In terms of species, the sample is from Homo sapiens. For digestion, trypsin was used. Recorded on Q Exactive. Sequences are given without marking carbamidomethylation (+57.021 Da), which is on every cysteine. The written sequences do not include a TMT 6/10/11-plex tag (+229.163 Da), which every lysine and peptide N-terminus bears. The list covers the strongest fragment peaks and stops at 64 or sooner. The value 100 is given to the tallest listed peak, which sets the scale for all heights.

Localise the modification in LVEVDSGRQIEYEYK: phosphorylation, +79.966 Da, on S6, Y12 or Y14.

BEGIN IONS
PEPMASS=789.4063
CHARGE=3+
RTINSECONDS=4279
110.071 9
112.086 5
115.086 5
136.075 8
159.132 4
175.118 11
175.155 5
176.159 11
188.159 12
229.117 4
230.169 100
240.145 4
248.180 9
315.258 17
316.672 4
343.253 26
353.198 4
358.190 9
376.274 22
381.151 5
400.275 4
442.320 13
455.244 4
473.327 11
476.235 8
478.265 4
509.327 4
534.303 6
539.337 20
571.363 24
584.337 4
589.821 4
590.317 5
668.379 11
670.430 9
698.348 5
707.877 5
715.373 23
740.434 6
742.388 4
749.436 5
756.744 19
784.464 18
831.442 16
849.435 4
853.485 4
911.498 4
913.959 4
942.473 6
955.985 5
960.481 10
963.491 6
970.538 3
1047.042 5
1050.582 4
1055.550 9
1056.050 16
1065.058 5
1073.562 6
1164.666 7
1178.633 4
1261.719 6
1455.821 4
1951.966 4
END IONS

S6 is the modified position, so the peptide reads LVEVDS[Phospho]GRQIEYEYK. There is a fit between y4 at 831.442, y5 at 960.481 and y6 at 1073.562 and S6, and none between y4 at 831.442, y5 at 960.481 and y6 at 1073.562 and Y12. Checked against y2 at 539.337, y3 at 668.379 and y4 at 831.442: S6 fits, no fit for Y14.

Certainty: secure, 99%
Peak assignments: y1 = 376.274, y2 = 539.337, y3 = 668.379, y4 = 831.442, y5 = 960.481, y6 = 1073.562, y9^2 = 707.877, b1 = 343.253, b2 = 442.320, b3 = 571.363, b4 = 670.430, y5-H2O = 942.473, y6-H2O = 1055.550, y10-H3PO4^2 = 742.388, y12-H3PO4^2 = 849.435, y13-H3PO4^2 = 913.959, y14-H3PO4^2 = 963.491, b7-H3PO4 = 911.498, b8-H3PO4^2 = 534.303, a1 = 315.258, precursor-H3PO4^3 = 756.744, internal VE = 229.117, immonium R-NH3 = 112.086, immonium Y = 136.075, cleaved tag = 230.169